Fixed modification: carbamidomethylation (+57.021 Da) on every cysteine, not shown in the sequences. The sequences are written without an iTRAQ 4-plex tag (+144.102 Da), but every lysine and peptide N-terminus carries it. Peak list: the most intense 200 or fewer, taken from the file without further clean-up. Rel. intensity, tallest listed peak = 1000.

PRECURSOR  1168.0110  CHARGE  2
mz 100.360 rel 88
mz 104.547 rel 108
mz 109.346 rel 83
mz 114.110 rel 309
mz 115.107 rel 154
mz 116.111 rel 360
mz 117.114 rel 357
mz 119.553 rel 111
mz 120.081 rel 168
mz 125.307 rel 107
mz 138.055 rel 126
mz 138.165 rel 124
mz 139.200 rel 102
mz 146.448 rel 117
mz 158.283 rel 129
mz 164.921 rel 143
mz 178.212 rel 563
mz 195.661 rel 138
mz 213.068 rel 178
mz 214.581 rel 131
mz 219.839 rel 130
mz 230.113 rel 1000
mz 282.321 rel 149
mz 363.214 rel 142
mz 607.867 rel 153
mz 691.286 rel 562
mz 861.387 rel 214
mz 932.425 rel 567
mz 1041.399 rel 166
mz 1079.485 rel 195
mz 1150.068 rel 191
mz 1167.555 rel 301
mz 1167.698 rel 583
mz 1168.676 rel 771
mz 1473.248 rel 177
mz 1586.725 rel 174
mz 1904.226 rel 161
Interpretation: QCEELGAFTESMVVYGCPN
Est. probability: 0.90
Mods: only the fixed ones | Matched intensity: 42% | Bonds covered: 5 of 18 | Protein's organism: Mus musculus | Neutral mass: 2334.007 Da
Fragment annotation: 114.110: tag reporter; 115.107: tag reporter; 116.111: tag reporter; 117.114: tag reporter; 120.081: immonium F; 230.113: y2; 691.286: b4; 861.387: b6; 932.425: b7; 1079.485: b8

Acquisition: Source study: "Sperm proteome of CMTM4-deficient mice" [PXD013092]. Material from Mus musculus was analysed. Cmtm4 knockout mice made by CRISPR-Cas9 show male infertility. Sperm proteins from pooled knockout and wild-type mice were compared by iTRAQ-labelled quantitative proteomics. Experimental condition: material: sperm; itraq mix: Cmtm4 knockout and wild type. Enzyme used for proteolysis: trypsin. Which instrument? Q Exactive.